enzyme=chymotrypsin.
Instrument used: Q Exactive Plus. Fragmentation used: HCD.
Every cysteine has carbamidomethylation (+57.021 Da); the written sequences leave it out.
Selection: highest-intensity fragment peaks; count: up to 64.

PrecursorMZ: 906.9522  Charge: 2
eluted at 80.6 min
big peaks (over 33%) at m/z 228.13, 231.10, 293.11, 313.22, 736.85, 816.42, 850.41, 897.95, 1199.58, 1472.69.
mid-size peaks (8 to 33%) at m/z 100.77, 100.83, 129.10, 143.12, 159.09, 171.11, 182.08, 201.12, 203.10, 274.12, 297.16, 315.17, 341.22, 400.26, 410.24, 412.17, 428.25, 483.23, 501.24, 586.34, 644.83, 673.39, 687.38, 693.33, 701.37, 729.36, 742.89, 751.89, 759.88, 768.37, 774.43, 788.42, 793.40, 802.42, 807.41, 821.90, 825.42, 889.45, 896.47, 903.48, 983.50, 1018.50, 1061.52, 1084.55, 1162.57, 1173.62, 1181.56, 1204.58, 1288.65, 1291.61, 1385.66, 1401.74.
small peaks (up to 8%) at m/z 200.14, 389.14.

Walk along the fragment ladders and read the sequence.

The precursor appears at m/z 906.9522 with charge 2+; its neutral mass is 1811.890 Da.

y ladder as read from the C-terminus, with water plus a proton (19.018) as the base:
y1 182.08: +163.06 = Y
y3 412.17: +230.09 = perhaps E + T, or M + V (order unknown)
y 768.37: +356.20 = an unread stretch
y 896.47: +128.10 = K
y 983.50: +87.03 = S
y 1084.55: +101.05 = T
y 1199.58: +115.03 = D
y 1385.66: +186.08 = W
y 1472.69: +87.03 = S
Final y -> MH+: 340.21 = an unread stretch

The b-ion series, read from the N-terminus, with a start of 1.007 (one proton):
b2 171.11: +170.10 = perhaps A + V, or G + L/I (order unknown)
b3 228.13: +57.02 = G
b4 341.22: +113.09 = L/I
b5 428.25: +87.03 = S
b7 729.36: +301.11 = perhaps D + W (order unknown)
b 1173.62: +444.26 = an unread stretch
b 1288.65: +115.03 = D
b 1401.74: +113.09 = L/I
Taking water and the last b ion from MH+ leaves 393.15 = an unread stretch

Given the precursor mass, the b ion at 1173.62 and the y ion at 768.37 break bonds that are 128.09 apart: K

Sequence with mass gaps: <gap 170.10>GLSWDTSKKDL<gap 230.09>Y. Read L as L or I.

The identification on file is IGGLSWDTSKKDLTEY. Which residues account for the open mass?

IG accounts for the 170.10 gap (calc. 170.106).
TE accounts for the 230.09 gap (calc. 230.090).
Whole peptide: calculated 1811.894 Da, measured 1811.890.

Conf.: 99%
Annotated peaks: 143.12 = a2; 159.09 = imm(W); 171.11 = b2; 182.08 = y1; 200.14 = a3; 201.12 = int LS; 203.10 = int TE-CO; 228.13 = b3; 231.10 = int TE; 274.12 = int SW; 293.11 = y2-H2O; 313.22 = a4; 315.17 = int GGLS; 341.22 = b4; 389.14 = int SWD; 400.26 = a5; 410.24 = b5-H2O; 412.17 = y3; 428.25 = b5; 644.83 = b12++; 693.33 = y11++; 701.37 = b13++; 729.36 = b7; 736.85 = y12++; 742.89 = b14-H2O++; 751.89 = b14++; 768.37 = y6; 793.40 = y13++; 807.41 = b15-H2O++; 816.42 = b15++; 821.90 = y14++; 850.41 = y15++; 896.47 = y7; 897.95 = parent-H2O++; 983.50 = y8; 1084.55 = y9; 1173.62 = b11; 1181.56 = y10-H2O; 1199.58 = y10; 1288.65 = b12; 1385.66 = y11; 1401.74 = b13; 1472.69 = y12